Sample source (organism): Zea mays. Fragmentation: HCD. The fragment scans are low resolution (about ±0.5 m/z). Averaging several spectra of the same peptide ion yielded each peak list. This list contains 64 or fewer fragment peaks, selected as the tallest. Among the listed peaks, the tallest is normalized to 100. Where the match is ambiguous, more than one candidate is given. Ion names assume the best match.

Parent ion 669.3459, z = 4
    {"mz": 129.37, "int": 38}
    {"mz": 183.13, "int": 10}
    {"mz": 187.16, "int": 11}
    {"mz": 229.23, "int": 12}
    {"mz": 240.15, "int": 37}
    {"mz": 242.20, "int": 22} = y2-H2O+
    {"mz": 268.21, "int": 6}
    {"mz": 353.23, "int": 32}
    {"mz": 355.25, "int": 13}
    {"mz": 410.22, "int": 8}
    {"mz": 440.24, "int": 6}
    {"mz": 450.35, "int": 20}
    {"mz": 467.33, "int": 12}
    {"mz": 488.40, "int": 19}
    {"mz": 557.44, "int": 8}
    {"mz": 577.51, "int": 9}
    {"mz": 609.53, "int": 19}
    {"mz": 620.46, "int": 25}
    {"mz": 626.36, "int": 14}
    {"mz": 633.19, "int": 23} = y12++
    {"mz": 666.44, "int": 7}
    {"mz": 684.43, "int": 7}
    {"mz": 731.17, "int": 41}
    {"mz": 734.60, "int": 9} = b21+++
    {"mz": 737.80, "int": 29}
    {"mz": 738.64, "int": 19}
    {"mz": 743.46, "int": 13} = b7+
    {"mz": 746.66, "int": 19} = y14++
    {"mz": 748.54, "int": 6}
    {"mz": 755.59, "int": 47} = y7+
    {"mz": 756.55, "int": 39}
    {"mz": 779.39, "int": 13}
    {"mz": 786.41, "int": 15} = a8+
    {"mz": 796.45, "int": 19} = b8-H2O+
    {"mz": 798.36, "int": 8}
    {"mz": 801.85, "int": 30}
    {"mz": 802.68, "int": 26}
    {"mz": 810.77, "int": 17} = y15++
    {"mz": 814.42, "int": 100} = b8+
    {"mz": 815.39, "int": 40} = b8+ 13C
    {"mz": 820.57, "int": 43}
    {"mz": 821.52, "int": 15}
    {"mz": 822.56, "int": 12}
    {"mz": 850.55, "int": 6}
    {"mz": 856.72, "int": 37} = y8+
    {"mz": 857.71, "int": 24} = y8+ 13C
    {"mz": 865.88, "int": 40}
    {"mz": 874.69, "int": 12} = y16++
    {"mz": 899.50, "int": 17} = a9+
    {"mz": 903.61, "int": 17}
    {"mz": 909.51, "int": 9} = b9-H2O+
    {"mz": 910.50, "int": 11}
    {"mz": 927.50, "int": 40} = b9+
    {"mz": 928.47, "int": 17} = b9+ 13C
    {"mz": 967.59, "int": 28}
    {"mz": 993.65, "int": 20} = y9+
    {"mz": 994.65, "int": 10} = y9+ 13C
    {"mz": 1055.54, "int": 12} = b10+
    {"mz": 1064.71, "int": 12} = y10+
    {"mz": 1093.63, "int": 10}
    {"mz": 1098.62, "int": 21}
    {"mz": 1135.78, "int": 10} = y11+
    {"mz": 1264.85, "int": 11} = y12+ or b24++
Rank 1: GMSEHSNAIQQQVEAAHTPLALTLK
Match confidence: 0.99
Next best: none
Monoisotopic mass: 2673.3544 Da
Bonds covered: 12 of 24
Residues whose order the peaks leave open: G1-N7, Q12-V13, P19-A21, L22-K25